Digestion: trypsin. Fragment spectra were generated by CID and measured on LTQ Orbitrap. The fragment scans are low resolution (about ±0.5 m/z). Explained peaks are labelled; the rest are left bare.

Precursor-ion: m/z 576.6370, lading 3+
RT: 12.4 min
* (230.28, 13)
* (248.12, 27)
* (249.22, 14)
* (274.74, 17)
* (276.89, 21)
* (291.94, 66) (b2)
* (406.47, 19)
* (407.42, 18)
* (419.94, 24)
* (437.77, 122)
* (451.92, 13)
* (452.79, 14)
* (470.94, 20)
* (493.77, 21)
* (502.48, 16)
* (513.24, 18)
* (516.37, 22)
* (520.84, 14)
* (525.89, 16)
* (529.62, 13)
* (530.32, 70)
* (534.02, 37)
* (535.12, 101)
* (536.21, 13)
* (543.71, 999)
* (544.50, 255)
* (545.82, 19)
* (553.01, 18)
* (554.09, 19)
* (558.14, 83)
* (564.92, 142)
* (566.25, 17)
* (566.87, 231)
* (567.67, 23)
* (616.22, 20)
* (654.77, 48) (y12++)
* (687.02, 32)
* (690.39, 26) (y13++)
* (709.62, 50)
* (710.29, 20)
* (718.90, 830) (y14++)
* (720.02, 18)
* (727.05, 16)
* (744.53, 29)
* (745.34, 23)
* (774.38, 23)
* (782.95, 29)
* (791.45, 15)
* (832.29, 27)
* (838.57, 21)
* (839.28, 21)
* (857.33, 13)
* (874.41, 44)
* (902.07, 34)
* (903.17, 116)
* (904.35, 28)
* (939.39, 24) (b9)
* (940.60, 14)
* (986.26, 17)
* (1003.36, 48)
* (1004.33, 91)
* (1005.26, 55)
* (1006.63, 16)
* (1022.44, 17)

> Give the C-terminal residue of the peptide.
K, lysine.

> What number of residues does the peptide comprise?
A total of 16 residues.

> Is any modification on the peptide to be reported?
Yes. Present: oxidation on M6.

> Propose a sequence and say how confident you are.
  YQGAAM[+15.9949]TTVDKSALKK	0.99

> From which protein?
Formate/nitrite transporter FocA (FNT family) (C8U37_101174, A0A2T5IR80), residues 5 to 20.